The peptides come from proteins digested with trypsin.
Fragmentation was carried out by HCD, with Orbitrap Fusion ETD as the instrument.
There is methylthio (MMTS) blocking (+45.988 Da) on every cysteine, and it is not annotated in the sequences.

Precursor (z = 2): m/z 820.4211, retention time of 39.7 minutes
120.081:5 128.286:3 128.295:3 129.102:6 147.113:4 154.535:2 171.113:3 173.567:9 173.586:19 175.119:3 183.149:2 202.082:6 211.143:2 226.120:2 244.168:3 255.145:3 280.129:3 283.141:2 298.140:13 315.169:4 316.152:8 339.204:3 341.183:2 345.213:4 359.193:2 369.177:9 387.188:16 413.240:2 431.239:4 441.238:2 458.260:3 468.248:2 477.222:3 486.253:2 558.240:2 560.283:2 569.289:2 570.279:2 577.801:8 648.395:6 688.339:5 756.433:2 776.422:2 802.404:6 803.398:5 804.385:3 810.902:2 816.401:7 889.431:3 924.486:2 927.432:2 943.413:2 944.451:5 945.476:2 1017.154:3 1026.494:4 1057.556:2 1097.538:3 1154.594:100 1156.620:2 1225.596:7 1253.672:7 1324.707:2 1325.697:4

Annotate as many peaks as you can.
171.11 internal-VA, 175.12 y1+, 183.15 internal-PL-CO, 211.14 internal-PL, 298.14 b3-H2O+, 316.15 b3+, 339.20 internal-PLQ, 359.19 a4+, 369.18 b4-H2O+, 387.19 b4+, 431.24 y3+, 458.26 a5+, 468.25 b5-H2O+, 486.25 b5+, 560.28 y4+, 569.29 y10-NH3++, 577.80 y10++, 688.34 y6+, 816.40 y7+, 927.43 y8-NH3+, 944.45 y8+, 1057.56 y9+, 1154.59 y10+, 1253.67 y11+, 1324.71 y12+

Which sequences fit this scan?
1) ESVAVPLQQGAEQQR (confidence 0.99)

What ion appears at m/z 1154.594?
Peak at m/z 1154.594, assigned y10+: the last 10 residues (PLQQGAEQQR), charge 1+.

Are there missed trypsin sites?
None.

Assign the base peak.
The peak at m/z 1154.594 belongs to y10+, i.e. the last 10 residues (PLQQGAEQQR), charge 1+.

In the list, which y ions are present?
y1, y3, y4, y6, y7, y8, y9, y10, y11 and y12.